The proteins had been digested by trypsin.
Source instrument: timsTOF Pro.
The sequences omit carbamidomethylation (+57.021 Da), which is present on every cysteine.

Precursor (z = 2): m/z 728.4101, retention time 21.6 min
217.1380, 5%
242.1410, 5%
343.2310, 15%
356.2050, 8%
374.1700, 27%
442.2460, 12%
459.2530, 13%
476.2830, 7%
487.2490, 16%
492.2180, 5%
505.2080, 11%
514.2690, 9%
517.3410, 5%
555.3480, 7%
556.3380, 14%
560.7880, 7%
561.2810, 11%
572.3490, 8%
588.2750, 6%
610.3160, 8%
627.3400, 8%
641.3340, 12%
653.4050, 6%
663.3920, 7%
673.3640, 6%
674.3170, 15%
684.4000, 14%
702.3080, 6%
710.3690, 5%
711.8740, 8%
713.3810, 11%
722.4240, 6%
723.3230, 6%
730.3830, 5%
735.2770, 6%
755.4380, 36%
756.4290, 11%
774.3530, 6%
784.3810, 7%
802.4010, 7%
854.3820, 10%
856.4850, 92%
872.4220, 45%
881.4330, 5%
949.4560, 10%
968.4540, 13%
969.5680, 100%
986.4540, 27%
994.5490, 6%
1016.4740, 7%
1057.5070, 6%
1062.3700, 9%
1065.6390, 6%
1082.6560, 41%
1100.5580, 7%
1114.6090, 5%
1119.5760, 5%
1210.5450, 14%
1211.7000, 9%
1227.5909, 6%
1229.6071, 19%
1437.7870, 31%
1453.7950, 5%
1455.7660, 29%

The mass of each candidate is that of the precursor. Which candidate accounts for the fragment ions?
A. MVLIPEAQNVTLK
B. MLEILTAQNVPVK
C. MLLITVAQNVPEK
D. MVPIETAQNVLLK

B, which is MLEILTAQNVPVK. b and y ions with a match: 0 for A, 10 for B, 2 for C and 0 for D.

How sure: high
Peak annotations:
* 969.5680 = y9
* 856.4850 = y8
* 1082.6560 = y10
* 755.4380 = y7
* 374.1700 = b3
* 487.2490 = b4
* 343.2310 = y3
* 556.3380 = y5
* 684.4000 = y6
* 1211.7000 = y11
* 476.2830 = y9-H2O++
* 1065.6390 = y10-NH3
* 217.1380 = a2